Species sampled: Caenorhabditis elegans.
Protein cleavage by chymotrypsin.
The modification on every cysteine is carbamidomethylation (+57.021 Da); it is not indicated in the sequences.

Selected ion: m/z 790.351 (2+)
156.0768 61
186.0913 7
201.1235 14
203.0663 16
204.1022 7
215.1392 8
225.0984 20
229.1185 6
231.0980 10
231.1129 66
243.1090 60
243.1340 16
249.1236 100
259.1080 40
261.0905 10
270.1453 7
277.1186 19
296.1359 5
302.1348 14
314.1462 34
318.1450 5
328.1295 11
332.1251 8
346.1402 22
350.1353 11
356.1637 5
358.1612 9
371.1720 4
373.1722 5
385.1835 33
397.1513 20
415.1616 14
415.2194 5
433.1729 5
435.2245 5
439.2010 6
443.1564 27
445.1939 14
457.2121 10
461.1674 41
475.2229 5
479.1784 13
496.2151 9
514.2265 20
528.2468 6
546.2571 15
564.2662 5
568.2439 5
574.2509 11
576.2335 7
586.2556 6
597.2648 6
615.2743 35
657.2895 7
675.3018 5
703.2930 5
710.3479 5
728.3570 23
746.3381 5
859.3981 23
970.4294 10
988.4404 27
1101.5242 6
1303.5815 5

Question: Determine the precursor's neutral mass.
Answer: Multiplying (m/z − 1.00728) by 2 gives a neutral mass of 1578.687 Da.

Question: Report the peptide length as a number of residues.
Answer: Residue count: 14.

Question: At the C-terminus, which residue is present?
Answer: It is histidine (H).

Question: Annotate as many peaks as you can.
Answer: 156.0768 (y1), 201.1235 (int. DI-CO), 203.0663 (int. SD), 215.1392 (int. LT), 225.0984 (y2-H2O), 229.1185 (int. DI), 231.0980 (int. TE), 243.1090 (y2), 243.1340 (int. IE), 249.1236 (a2), 259.1080 (b2-H2O), 261.0905 (int. EM), 277.1186 (b2), 296.1359 (y3-H2O), 302.1348 (int. TEA), 314.1462 (y3), 332.1251 (int. FSD-H2O), 346.1402 (b3-H2O), 350.1353 (int. FSD), 358.1612 (int. DIE), 373.1722 (int. TEAA), 385.1835 (y4), 415.2194 (int. LTEA), 445.1939 (int. SDIE), 461.1674 (b4-H2O), 475.2229 (int. EMLT), 479.1784 (b4), 496.2151 (y5-H2O), 514.2265 (y5), 574.2509 (b5-H2O), 597.2648 (y6-H2O), 615.2743 (y6), 703.2930 (b6-H2O), 710.3479 (y7-H2O), 728.3570 (y7), 859.3981 (y8), 970.4294 (y9-H2O), 988.4404 (y9), 1101.5242 (y10), 1303.5815 (y12)

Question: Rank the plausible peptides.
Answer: EFSDIEMLTEAASH (99%)

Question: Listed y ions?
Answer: y1, y2, y3, y4, y5, y6, y7, y8, y9, y10 and y12.

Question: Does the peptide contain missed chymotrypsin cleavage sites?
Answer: It contains 2, located after F2 and L8.